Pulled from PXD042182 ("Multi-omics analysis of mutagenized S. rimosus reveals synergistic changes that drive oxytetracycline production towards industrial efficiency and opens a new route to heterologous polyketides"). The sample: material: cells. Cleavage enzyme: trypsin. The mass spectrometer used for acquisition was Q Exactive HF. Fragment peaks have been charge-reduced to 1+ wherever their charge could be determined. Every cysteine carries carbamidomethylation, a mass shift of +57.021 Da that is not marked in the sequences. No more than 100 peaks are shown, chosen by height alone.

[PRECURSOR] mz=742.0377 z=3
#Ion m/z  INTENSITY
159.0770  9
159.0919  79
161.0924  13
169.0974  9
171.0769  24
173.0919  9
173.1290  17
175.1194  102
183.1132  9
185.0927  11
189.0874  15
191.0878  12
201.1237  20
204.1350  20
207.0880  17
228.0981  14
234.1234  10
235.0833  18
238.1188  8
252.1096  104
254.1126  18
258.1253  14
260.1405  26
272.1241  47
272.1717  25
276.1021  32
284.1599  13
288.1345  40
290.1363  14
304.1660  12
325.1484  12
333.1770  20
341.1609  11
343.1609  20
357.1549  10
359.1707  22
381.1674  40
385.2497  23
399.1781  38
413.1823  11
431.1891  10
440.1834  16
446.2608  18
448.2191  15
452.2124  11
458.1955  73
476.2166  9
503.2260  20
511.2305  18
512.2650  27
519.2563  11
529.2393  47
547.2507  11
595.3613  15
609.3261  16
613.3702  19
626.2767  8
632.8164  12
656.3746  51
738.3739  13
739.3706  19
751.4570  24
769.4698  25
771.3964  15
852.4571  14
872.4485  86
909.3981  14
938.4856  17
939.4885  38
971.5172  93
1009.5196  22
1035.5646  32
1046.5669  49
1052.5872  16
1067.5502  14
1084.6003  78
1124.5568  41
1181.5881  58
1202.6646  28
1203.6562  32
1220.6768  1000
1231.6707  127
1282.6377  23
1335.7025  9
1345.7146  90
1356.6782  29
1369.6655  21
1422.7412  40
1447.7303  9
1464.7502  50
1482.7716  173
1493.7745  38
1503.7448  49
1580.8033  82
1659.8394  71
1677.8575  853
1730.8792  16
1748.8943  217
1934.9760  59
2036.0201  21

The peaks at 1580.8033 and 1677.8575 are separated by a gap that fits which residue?
Subtraction gives 97.0542, which matches the residue mass of proline (P) (97.0528).

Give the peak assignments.
159.0770 -> internal-SA, 159.0919 -> imm(W), 161.0924 -> a2, 169.0974 -> internal-AP, 171.0769 -> b2-H2O, 175.1194 -> y1, 185.0927 -> internal-PS, 189.0874 -> b2, 258.1253 -> internal-WA, 260.1405 -> internal-TW-CO, 272.1241 -> b3-H2O, 288.1345 -> internal-TW, 290.1363 -> b3, 341.1609 -> internal-TWA-H2O, 343.1609 -> internal-PSAS, 359.1707 -> internal-TWA, 448.2191 -> a4, 452.2124 -> internal-PAPAD, 476.2166 -> b4, 519.2563 -> a5, 529.2393 -> b5-H2O, 547.2507 -> b5, 595.3613 -> y5-H2O, 613.3702 -> y5, 751.4570 -> y6-H2O, 769.4698 -> y6, 1009.5196 -> y19-H2O++, 1035.5646 -> y9-NH3, 1052.5872 -> y9, 1202.6646 -> y11-H2O, 1203.6562 -> y11-NH3, 1220.6768 -> y11, 1335.7025 -> y12, 1422.7412 -> y13, 1493.7745 -> y14, 1580.8033 -> y15, 1659.8394 -> y16-H2O, 1677.8575 -> y16, 1730.8792 -> y17-H2O, 1748.8943 -> y17, 1934.9760 -> b19, 2036.0201 -> y19

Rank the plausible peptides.
  TSTWAPSASDPAPADRPLLDR (prob. 99%)